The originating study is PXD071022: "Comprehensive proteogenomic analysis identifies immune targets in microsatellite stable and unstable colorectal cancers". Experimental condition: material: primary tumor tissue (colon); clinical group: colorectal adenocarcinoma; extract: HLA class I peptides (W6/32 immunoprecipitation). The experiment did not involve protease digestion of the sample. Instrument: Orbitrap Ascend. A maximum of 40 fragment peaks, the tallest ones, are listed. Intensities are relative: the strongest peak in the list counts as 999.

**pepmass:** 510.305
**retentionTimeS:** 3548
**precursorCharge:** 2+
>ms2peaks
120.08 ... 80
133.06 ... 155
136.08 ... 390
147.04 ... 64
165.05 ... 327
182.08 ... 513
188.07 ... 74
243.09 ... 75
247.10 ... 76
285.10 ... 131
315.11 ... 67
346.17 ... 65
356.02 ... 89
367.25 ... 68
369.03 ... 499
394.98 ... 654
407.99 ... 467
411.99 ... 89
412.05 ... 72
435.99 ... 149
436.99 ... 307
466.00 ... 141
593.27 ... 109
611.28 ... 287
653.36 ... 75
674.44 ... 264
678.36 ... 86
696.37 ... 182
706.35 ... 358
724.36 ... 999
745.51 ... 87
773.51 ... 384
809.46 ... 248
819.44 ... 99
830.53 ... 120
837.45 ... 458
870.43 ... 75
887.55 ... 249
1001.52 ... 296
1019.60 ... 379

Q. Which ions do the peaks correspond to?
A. 133.06 = y1 +N | 247.10 = y3 +GG | 346.17 = y4 +V | 653.36 = y7 +PPI | 367.25 = b3 +LPR | 674.44 = b6 +PPI | 773.51 = b7 +V | 830.53 = b8 +G | 887.55 = b9 +G | 745.51 = a7 | 1019.60 = prec

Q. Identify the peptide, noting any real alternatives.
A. LPRPPIVGGN - very high

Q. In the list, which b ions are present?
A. b3, b6, b7, b8 and b9.

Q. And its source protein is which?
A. Actin nucleation-promoting factor WAS (WAS, P42768), residues 326 to 335.

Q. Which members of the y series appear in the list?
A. y1, y3, y4 and y7.